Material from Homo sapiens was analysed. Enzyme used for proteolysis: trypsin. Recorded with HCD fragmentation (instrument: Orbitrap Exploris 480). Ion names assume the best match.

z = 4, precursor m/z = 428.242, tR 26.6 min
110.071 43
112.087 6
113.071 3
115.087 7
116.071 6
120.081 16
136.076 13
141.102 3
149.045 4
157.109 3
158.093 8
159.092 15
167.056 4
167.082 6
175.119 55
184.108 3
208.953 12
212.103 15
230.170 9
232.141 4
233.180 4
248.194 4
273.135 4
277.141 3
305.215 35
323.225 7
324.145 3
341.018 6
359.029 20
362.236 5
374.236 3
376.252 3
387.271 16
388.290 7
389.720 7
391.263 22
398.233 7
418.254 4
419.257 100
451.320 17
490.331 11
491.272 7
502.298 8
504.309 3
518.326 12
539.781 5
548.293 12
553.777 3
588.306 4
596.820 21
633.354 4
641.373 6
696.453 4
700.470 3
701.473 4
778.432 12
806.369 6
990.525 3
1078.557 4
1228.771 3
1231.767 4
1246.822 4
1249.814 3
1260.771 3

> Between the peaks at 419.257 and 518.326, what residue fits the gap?
The residue matching the gap of 99.069 is valine (V), residue mass 99.068.

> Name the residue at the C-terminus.
It is arginine (R).

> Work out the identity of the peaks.
110.071 (H immonium) | 112.087 (R-17 immonium) | 157.109 (y_1-18) | 158.093 (y_1-17) | 159.092 (W immonium) | 175.119 (y_1) | 184.108 (internal-PN-28) | 212.103 (internal-PN) | 305.215 (tag ion) | 324.145 (internal-WH) | 387.271 (y_3) | 389.720 (y_6-17^2) | 391.263 (a_1) | 398.233 (y_6^2) | 419.257 (b_1) | 490.331 (a_2) | 491.272 (y_7^2) | 502.298 (y_4) | 518.326 (b_2) | 539.781 (y_8-17^2) | 548.293 (y_8^2) | 588.306 (y_9-17^2) | 596.820 (y_9^2) | 641.373 (y_5-17) | 778.432 (y_6-17) | 806.369 (internal-PNWHRD) | 1078.557 (y_8-17)

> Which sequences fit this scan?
{"(tmtpro)-NVPNWHRDLVR": "almost certain"}

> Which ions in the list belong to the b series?
b1 and b2.

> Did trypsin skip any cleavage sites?
1, C-terminal to R7.

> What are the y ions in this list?
y1, y3, y4, y6, y7, y8 and y9.

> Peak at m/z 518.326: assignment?
The peak at m/z 518.326 belongs to b_2, i.e. the first 2 residues (NV), charge 1+.